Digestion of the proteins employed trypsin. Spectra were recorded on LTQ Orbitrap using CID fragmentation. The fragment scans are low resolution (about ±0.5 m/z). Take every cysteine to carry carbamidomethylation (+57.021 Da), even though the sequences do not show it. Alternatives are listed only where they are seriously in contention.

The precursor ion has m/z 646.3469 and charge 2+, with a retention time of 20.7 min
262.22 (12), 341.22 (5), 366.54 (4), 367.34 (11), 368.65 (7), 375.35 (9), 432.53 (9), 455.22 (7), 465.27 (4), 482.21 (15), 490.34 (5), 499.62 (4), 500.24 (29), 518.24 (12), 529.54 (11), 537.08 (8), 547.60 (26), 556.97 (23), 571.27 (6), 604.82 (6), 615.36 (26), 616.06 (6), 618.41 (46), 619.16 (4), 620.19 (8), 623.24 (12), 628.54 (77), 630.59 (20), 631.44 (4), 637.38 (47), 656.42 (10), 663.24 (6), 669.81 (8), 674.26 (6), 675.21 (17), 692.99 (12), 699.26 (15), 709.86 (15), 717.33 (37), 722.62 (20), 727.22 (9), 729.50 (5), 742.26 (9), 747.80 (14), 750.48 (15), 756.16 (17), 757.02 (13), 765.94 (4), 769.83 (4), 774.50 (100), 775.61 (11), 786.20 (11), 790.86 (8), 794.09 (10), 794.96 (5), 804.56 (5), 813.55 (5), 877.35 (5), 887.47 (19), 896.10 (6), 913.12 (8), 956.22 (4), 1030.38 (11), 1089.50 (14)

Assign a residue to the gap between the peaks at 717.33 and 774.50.
Observed difference: 57.17. Matching residue: glycine (G). Residue mass: 57.02.

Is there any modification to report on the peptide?
No, none to report.

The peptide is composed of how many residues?
Its length is 13 residues.

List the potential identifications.
TTTTIGVADGLSR
Reliability: secure
Next best: none

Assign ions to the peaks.
262.22  y2
375.35  y3
432.53  y4
490.34  a5
500.24  b5-H2O
518.24  b5
618.41  y6
637.38  prec-H2O++
656.42  b7-H2O
674.26  b7
717.33  y7
774.50  y8
775.61  y8 iso1
887.47  y9
1030.38  b11
1089.50  y11

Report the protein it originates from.
Formate--tetrahydrofolate ligase (fhs, A0ABY6HCB1, Acetobacterium wieringae), residues 73 to 85; number of other genes with the same peptide: 4.

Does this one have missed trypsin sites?
None.

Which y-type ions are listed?
y2, y3, y4, y6, y7, y8, y9 and y11.